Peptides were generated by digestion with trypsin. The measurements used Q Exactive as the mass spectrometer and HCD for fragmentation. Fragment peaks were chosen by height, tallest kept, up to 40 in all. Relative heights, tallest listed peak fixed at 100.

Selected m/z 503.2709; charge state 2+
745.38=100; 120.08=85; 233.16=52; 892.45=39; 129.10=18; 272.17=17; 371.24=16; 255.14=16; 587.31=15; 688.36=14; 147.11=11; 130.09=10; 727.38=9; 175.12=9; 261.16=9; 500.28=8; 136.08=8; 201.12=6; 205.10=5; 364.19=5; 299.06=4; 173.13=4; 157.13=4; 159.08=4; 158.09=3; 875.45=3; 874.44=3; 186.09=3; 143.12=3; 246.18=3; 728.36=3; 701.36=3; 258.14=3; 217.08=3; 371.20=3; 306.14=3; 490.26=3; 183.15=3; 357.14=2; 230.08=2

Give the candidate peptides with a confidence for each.
IFGTSEVPR - 0.99

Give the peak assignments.
745.38 = y7; 120.08 = immonium F; 233.16 = a2; 892.45 = y8; 272.17 = y2; 371.24 = y3; 255.14 = y2-NH3; 587.31 = y5; 688.36 = y6; 727.38 = y7-H2O; 175.12 = y1; 261.16 = b2; 500.28 = y4; 205.10 = FG internal; 364.19 = y7-H2O 2+; 159.08 = GT internal; 158.09 = y1-NH3; 874.44 = y8-H2O; 217.08 = SE internal; 306.14 = FGT internal